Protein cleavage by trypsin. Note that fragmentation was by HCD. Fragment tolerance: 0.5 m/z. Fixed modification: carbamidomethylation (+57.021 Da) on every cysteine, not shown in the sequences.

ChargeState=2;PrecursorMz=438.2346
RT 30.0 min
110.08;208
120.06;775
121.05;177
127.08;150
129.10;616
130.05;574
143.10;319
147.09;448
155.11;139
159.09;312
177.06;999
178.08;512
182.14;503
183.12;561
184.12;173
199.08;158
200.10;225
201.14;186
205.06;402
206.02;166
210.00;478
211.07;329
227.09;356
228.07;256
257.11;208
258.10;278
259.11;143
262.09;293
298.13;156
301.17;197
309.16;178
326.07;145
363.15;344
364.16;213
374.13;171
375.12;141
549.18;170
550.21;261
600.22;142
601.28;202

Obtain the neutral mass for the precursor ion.
The m/z less the proton mass (1.00728), all multiplied by 2, is 874.455 Da.

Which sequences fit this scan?
QVVWTDK
Probability: 99%

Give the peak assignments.
147.09	y1
262.09	y2
363.15	y3
549.18	y4
374.13	y6++
129.10	y1-H2O
210.00	b2-H2O
309.16	b3-H2O
200.10	a2
159.09	imm. W

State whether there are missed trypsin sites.
It has none.

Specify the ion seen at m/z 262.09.
Identity of m/z 262.09: y2 - the last 2 residues (DK), charge 1+.